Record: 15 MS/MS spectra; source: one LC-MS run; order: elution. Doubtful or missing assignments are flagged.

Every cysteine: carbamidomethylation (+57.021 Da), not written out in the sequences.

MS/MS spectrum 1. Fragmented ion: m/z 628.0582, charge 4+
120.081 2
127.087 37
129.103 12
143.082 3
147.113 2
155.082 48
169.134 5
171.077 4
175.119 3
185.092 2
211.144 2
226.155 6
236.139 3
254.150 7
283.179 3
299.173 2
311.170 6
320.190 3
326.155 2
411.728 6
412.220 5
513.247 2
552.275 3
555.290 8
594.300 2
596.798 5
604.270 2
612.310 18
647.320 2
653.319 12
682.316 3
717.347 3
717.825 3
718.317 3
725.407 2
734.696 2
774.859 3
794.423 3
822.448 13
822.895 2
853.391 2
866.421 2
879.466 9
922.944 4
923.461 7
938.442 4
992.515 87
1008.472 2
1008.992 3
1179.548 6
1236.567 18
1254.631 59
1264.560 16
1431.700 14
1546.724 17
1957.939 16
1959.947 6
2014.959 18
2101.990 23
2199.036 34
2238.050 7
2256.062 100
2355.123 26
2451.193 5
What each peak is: y1+ 175.12 | y5+ 555.29 | y6+ 612.31 | y8+ 822.45 | y8++ 411.73 | y9+ 879.47 | y10+ 992.52 | y15+ 1431.70 | y16+ 1546.72 | y18++ 866.42 | y19++ 922.94 | y20+ 1957.94 | y20+++ 653.32 | y21+ 2014.96 | y22+ 2101.99 | y23+ 2199.04 | y24+ 2256.06 | y25+ 2355.12 | b2+ 155.08 | b3+ 254.15 | b4+ 311.17 | b7+ 552.28 | y24-H2O+ 2238.05 | b3-H2O+ 236.14 | b8-H2O+ 647.32 | b16-NH3++ 682.32 | a2+ 127.09 | a3+ 226.16 | a4+ 283.18 | internal-GP(+15.99)-CO 143.08 | internal-GP(+15.99) 171.08 | internal-PS 185.09 | internal-PI 211.14 | internal-P(+15.99)GK 299.17 | internal-P(+15.99)P(+15.99)GK 412.22
Putative IDs:
  GPVGPSGP(+15.99)P(+15.99)GKDGTSGHP(+15.99)GPIGPP(+15.99)GP(+15.99)R: 35%
  GPVGPSGP(+15.99)P(+15.99)GKDGTSGHP(+15.99)GPIGP(+15.99)P(+15.99)GPR: 35%
Positional isomers that this scan does not fully resolve.
Precursor neutral mass: 2508.204 Da

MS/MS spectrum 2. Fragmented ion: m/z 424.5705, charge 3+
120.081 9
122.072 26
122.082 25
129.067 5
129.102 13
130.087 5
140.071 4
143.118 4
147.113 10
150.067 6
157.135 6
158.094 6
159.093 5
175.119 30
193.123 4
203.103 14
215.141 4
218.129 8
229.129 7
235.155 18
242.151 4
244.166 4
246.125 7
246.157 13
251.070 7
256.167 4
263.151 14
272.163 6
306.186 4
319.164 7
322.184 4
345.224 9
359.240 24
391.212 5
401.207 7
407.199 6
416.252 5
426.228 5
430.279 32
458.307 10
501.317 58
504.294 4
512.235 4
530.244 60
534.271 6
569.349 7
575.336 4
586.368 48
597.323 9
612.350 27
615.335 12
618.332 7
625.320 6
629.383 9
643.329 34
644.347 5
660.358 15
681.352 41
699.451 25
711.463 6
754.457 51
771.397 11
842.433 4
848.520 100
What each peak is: y1+ 175.12 | y2+ 246.16 | y3+ 359.24 | y4+ 430.28 | y5+ 501.32 | y6+ 629.38 | b2+ 272.16 | b3+ 401.21 | b4+ 530.24 | b5+ 643.33 | b6+ 771.40 | b7+ 842.43 | y1-NH3+ 158.09 | y2-NH3+ 229.13 | y6-NH3+ 612.35 | b4-H2O+ 512.24 | b5-H2O+ 625.32 | a2+ 244.17 | a5+ 615.34 | internal-AAL 256.17
Putative IDs:
  K(+14.02)EEELQAALAR: 55%
  KE(+14.02)EELQAALAR: 30%
Positional isomers that this scan does not fully resolve.
Precursor neutral mass: 1270.690 Da

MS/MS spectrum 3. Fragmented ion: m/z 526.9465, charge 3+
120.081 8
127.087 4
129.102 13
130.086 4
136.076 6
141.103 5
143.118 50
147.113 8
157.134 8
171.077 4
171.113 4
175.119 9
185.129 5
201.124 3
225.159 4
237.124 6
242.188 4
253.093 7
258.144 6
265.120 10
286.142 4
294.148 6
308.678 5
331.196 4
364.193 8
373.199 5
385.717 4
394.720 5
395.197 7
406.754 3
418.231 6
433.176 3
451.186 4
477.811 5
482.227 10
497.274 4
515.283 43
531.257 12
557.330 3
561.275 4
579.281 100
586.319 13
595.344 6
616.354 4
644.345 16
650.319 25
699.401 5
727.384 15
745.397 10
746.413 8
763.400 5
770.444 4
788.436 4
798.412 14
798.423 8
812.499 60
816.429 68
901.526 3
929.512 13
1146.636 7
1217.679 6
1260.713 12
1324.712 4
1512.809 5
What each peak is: y1+ 147.11 | y2+ 294.15 | y3+ 395.20 | y4+ 482.23 | y5+ 579.28 | y6+ 650.32 | y7+ 763.40 | b4+ 531.26 | b5+ 644.35 | b6+ 745.40 | b6++ 373.20 | b7+ 816.43 | b8+ 929.51 | y1-H2O+ 129.10 | y1-NH3+ 130.09 | y3-CH4SO+ 331.20 | y4-CH4SO+ 418.23 | y5-CH4SO+ 515.28 | y5-H2O+ 561.28 | y6-CH4SO+ 586.32 | y7-CH4SO+ 699.40 | y8-CH4SO+ 770.44 | b6-H2O+ 727.38 | b6-H2O++ 364.19 | b7-H2O+ 798.42 | a7+ 788.44 | internal-AL-CO 157.13 | internal-AL 185.13 | internal-PST 286.14 | internal-PSTM(+15.99) 433.18
Putative IDs:
  MQK(+14.02)EITALAPSTM(+15.99)K: 70%
  MQKE(+14.02)ITALAPSTM(+15.99)K: 20%
Positional isomers that this scan does not fully resolve.
Precursor neutral mass: 1577.818 Da

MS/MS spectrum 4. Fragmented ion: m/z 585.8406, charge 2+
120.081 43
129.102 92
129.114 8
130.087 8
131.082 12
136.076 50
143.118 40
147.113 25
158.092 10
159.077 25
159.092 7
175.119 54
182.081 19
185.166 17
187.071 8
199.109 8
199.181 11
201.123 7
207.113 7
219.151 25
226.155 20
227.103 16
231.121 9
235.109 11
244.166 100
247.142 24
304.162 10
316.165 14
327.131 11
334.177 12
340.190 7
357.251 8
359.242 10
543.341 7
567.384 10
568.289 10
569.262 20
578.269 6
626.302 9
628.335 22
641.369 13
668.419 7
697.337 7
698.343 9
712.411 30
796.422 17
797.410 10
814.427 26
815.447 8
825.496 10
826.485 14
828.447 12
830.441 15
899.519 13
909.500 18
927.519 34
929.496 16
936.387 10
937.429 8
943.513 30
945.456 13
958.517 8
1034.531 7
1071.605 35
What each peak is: -
Putative IDs: unidentified
Precursor neutral mass: 1169.667 Da

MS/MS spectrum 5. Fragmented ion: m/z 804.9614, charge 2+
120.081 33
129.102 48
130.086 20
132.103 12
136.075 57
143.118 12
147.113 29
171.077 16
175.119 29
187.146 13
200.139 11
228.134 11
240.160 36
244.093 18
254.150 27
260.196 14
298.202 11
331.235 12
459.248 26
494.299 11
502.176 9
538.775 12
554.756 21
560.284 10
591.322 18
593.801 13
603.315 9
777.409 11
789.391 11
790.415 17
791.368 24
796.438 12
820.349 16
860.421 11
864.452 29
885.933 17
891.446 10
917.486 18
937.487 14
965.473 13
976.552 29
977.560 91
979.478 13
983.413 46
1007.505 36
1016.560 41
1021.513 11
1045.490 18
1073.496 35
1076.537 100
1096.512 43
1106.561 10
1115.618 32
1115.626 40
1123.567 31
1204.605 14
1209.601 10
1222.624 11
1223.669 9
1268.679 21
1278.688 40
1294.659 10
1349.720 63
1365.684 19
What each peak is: -
Putative IDs: unknown
Precursor neutral mass: 1607.908 Da

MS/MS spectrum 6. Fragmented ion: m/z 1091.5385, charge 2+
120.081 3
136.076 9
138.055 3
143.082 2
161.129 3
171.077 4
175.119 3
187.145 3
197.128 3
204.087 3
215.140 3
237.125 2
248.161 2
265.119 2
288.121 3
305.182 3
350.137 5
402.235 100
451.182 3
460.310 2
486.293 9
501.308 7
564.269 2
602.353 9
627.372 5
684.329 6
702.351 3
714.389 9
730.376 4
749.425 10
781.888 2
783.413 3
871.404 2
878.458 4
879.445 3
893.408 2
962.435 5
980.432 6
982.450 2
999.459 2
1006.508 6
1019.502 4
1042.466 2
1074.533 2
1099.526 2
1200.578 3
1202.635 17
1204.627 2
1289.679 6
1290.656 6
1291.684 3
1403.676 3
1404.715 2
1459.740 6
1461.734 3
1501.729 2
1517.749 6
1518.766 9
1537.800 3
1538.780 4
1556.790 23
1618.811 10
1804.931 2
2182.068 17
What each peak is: -
Putative IDs: none found
Precursor neutral mass: 2181.062 Da

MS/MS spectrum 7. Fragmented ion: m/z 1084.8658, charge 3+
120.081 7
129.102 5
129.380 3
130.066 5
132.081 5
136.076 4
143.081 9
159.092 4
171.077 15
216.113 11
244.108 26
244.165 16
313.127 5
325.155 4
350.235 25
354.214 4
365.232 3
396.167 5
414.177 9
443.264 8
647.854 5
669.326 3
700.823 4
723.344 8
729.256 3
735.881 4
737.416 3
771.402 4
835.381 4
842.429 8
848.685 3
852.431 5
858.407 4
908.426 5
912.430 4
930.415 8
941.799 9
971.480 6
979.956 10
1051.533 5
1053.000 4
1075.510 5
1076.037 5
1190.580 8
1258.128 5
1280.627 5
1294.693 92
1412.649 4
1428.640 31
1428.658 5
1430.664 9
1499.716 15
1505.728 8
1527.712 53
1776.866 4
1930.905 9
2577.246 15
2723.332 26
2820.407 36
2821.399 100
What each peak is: y2+ 244.17 | y4+ 443.26 | y7+ 771.40 | y8+ 842.43 | y9+ 971.48 | y12+ 1294.69 | y12++ 647.85 | y25+ 2821.40 | b2+ 244.11 | b16++ 930.42 | b17++ 979.96 | y1-H2O+ 129.10 | y3-H2O+ 354.21 | y19-H2O++ 1051.53 | b3-H2O+ 313.13 | b4-H2O+ 414.18 | a2+ 216.11 | imm. F 120.08 | imm. W 159.09
Putative IDs:
  GWSTPPICSFTK(+14.02)GECHVPILEANVDAQPK: 25%
  GWSTPPICSFTKGE(+14.02)CHVPILEANVDAQPK: 5%
Positional isomers that this scan does not fully resolve.
Precursor neutral mass: 3251.576 Da

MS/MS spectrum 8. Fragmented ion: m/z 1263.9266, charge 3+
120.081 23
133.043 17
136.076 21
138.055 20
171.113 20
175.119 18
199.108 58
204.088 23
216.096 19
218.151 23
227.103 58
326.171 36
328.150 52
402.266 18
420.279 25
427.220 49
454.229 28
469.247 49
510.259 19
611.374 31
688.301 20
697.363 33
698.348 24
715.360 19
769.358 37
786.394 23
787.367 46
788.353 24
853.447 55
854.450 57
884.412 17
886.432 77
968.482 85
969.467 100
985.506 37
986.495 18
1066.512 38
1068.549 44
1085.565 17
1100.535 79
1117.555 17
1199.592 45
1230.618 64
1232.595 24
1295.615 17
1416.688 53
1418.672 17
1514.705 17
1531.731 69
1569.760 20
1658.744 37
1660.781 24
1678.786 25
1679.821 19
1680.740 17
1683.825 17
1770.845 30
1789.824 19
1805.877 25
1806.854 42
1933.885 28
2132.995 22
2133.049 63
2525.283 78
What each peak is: y2+ 218.15 | y4+ 469.25 | y6+ 697.36 | y8+ 853.45 | y9+ 968.48 | y11+ 1230.62 | y12+ 1416.69 | y13+ 1531.73 | y14+ 1678.79 | y15+ 1806.85 | y18++ 1066.51 | b2+ 199.11 | b3+ 328.15 | b4+ 427.22 | b6+ 688.30 | b7+ 787.37 | b8+ 886.43 | b9+ 985.51 | b10+ 1100.54 | b11+ 1199.59 | b15+ 1658.74 | y13-NH3+ 1514.71 | y14-H2O+ 1660.78 | y15-NH3+ 1789.82 | b5-H2O+ 510.26 | b7-H2O+ 769.36 | a2+ 171.11 | internal-PE 227.10 | internal-PEV 326.17 | internal-PEVQ 454.23 | imm. F 120.08 | imm. C(cam) 133.04 | imm. Y 136.08 | y8+ isotope 854.45
Putative IDs:
  TPEVTCVVVDVSQEDPEVQFN(+0.98)WYVDGVEVHNAK: 98%
Elemental formula: C167H249N41O58S | Matched intensity: 63% | Precursor neutral mass: 3788.758 Da | Order taken from the database: T1-P2, T5-C6, S12-D15, P16-V18, Y23-V24, G26-V27, E28-V29, H30-N31, A32-K33

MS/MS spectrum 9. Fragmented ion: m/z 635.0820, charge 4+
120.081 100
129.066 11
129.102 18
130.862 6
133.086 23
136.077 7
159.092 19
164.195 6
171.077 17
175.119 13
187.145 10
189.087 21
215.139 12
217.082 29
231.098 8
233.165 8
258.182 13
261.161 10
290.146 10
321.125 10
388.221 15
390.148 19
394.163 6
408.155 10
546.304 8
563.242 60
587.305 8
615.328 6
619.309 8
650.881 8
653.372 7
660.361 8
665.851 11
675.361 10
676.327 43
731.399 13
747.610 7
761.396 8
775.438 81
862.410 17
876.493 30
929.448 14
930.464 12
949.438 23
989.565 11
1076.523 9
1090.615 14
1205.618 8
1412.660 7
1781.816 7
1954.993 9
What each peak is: y6+ 775.44 | y6++ 388.22 | y7+ 876.49 | y8+ 989.57 | y9+ 1090.62 | y12++ 731.40 | b2+ 217.08 | b8+ 929.45 | b9+ 1076.52 | b16++ 930.46 | y1-H2O+ 129.10 | y5-H2O+ 660.36 | y11-H2O++ 665.85 | b6-H2O+ 653.37 | a2+ 189.09 | internal-TL-CO 187.15 | internal-TL 215.14 | internal-ET 231.10 | internal-FL-CO 233.17 | internal-FL 261.16 | imm. F 120.08 | imm. Y 136.08
Putative IDs:
  TDVNKIEEFLEETLTPEK(+14.02)YPK: 20%
  TDVNKIEEFLEETLTPE(+14.02)KYPK: 5%
  TDVNKIEEFLEETLTPEKYPK(+14.02): 5%
Positional isomers that this scan does not fully resolve.
Precursor neutral mass: 2536.299 Da

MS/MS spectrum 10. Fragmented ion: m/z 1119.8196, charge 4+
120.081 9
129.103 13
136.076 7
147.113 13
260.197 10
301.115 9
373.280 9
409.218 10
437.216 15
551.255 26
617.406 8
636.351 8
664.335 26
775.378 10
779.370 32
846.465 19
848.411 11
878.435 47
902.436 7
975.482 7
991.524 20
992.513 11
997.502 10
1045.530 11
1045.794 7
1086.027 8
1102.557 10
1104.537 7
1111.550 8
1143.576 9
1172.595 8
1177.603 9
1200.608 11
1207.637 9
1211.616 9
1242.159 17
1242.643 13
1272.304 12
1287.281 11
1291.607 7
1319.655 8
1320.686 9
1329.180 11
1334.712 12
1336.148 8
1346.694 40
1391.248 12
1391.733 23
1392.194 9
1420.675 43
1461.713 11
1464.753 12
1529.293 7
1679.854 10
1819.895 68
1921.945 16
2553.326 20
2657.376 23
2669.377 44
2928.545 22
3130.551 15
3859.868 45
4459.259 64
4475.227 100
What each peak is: y1+ 147.11 | y2+ 260.20 | y3+ 373.28 | y5+ 617.41 | y7+ 846.47 | y12+ 1346.69 | y13+ 1461.71 | y16+ 1819.90 | y19++ 1086.03 | y22++ 1242.16 | y24++ 1334.71 | y25++ 1391.25 | y26+ 2928.55 | y26++ 1464.75 | b4+ 437.22 | b5+ 551.26 | b6+ 664.34 | b7+ 779.37 | b8+ 878.44 | b9+ 991.52 | b11+ 1177.60 | b12+ 1291.61 | b13+ 1420.68 | b15++ 848.41 | b18++ 997.50 | b24+ 2657.38 | b24++ 1329.18 | b28+ 3130.55 | b32+++ 1172.60 | b35+ 3859.87 | b35+++ 1287.28 | y1-H2O+ 129.10 | b10-H2O+ 1102.56 | b24-NH3++ 1320.69 | b35-NH3++ 1921.95 | a4+ 409.22 | a6+ 636.35 | internal-EGN 301.12 | imm. F 120.08
Putative IDs:
  LGEHNIDVLEGNEQFINAAKIITHPNFN(+0.98)GNTLDNDIMLIK: 95%
Elemental formula: C197H311N53O64S | Matched intensity: 62% | Precursor neutral mass: 4475.249 Da | Order taken from the database: L1-H4, E10-G11, N17-A18, A19-I21, I22-H24, P25-F27, G29-L32, N34-D35, I36-M37

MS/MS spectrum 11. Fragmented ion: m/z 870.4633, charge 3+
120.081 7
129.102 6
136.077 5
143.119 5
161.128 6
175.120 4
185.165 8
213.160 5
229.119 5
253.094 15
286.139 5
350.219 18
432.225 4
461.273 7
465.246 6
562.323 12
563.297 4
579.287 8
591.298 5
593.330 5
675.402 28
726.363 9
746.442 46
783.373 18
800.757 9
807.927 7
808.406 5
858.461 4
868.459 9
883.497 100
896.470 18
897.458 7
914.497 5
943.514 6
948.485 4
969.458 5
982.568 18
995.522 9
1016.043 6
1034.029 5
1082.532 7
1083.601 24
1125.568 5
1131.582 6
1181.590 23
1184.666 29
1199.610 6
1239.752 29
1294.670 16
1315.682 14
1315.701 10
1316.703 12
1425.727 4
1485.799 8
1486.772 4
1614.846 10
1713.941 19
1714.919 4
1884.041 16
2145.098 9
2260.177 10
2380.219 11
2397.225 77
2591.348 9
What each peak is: -
Putative IDs: unidentified
Precursor neutral mass: 2608.368 Da

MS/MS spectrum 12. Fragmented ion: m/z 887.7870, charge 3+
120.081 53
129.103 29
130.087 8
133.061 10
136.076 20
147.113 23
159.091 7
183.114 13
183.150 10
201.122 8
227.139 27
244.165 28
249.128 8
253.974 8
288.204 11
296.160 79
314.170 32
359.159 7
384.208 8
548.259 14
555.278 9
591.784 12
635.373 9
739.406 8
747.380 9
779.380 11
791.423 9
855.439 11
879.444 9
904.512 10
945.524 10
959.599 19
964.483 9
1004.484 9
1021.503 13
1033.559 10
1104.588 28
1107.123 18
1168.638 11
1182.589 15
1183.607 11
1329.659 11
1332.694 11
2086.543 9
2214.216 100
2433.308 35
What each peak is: y1+ 147.11 | y2+ 244.17 | y7+ 904.51 | y8+ 1033.56 | y9+ 1104.59 | y11+ 1332.69 | b3+ 359.16 | b5+ 555.28 | b11+ 1182.59 | b11++ 591.78 | b12+ 1329.66 | b14++ 779.38 | y1-H2O+ 129.10 | y1-NH3+ 130.09 | y2-NH3+ 227.14 | imm. F 120.08 | imm. Y 136.08
Putative IDs:
  KDDPVTNLNNAFEVAEK(+27.99)YLDIPK: 30%
Precursor neutral mass: 2660.339 Da

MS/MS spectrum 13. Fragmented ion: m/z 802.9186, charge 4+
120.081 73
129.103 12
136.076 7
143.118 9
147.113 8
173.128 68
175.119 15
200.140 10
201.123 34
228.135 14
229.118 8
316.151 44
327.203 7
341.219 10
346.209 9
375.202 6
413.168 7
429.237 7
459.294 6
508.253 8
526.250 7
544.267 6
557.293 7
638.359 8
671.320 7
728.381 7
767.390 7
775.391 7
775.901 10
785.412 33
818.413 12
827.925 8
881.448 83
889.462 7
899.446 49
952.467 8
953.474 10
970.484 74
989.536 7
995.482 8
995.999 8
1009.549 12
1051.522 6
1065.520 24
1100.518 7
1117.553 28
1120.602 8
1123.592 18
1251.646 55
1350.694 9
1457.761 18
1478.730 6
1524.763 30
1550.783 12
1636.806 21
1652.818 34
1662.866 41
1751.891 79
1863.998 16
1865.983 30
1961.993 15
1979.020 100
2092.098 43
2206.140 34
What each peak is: y1+ 175.12 | y4+ 508.25 | y5+ 671.32 | y7+ 881.45 | y8+ 1009.55 | y9+ 1123.59 | y9+++ 375.20 | y10+ 1251.65 | y12+ 1524.76 | y13+ 1652.82 | y14+ 1751.89 | y16+ 1979.02 | y17+ 2092.10 | y22+++ 889.46 | b2+ 229.12 | b7+ 785.41 | b8+ 899.45 | b9+ 970.48 | b10+ 1117.55 | b13+ 1457.76 | y16-NH3+ 1961.99 | b5-NH3+ 526.25 | b7-H2O+ 767.39 | b9-H2O+ 952.47 | b10-NH3+ 1100.52 | a2+ 201.12 | internal-K(+14.02)G 200.14 | internal-LN 228.14 | internal-NLV 327.20 | internal-LNL 341.22 | imm. F 120.08 | imm. Y 136.08 | b9-H2O+ isotope 953.47
Putative IDs:
  EVK(+14.02)GDLENAFLNLVQCIQNKPLYFADR: 70%
  EVKGD(+14.02)LENAFLNLVQCIQNKPLYFADR: 15%
Positional isomers that this scan does not fully resolve.
Precursor neutral mass: 3207.645 Da

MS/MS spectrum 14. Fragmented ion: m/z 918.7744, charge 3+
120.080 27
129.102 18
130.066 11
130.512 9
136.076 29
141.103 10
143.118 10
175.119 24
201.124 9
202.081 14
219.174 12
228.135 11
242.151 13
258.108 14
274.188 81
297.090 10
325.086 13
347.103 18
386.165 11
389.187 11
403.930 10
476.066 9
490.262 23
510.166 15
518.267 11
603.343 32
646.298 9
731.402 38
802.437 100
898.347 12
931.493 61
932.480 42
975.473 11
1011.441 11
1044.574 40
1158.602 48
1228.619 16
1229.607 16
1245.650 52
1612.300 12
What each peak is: y1+ 175.12 | y2+ 274.19 | y4+ 490.26 | y5+ 603.34 | y6+ 731.40 | y7+ 802.44 | y8+ 931.49 | y9+ 1044.57 | y10+ 1158.60 | y11+ 1245.65 | b4+ 510.17 | b7+ 898.35 | b8+ 1011.44 | y11-NH3+ 1228.62 | internal-IS 201.12 | internal-SN 202.08 | internal-NL 228.14 | internal-LQ 242.15 | internal-QE 258.11 | internal-CGQ(+0.98) 347.10 | internal-QEQ 386.17 | internal-LQM(+15.99) 389.19 | imm. Y 136.08
Putative IDs:
  YCGQ(+0.98)LQM(+15.99)IQEQISNLEAQITDVR: 60%
Precursor neutral mass: 2753.301 Da

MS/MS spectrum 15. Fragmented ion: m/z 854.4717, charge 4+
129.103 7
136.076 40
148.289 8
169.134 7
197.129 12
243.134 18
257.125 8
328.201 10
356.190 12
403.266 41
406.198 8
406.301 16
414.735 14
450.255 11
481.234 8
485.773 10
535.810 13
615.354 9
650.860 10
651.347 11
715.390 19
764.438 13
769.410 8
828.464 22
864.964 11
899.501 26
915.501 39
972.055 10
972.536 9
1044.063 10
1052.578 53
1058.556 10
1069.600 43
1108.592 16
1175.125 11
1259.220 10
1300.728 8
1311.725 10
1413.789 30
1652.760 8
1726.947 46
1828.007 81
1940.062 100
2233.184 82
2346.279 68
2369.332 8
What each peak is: y3+ 403.27 | y10+ 1058.56 | y12++ 650.86 | y13+ 1413.79 | y16+ 1726.95 | y17+ 1828.01 | y19++ 1052.58 | y20+ 2233.18 | y21+ 2346.28 | b5+ 356.19 | b8+ 715.39 | b9+ 828.46 | b10+ 899.50 | b12+ 1069.60 | b14+ 1311.73 | y19-NH3++ 1044.06 | y20-NH3++ 1108.59 | a2+ 129.10 | a5+ 328.20 | internal-PV-CO 169.13 | internal-PV 197.13 | internal-LE 243.13 | internal-NAA 257.13 | internal-LEY 406.20 | internal-PVYLAA 615.35 | imm. Y 136.08
Putative IDs:
  VGAGAPVYLAAVLEYLTAEILELAGNAARDNK(+14.02)K: 25%
Precursor neutral mass: 3413.858 Da

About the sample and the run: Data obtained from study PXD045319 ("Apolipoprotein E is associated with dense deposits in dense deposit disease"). This sample is of Homo sapiens origin. Sample details: material: laser-microdissected glomeruli (FFPE kidney biopsy). The protease here was trypsin.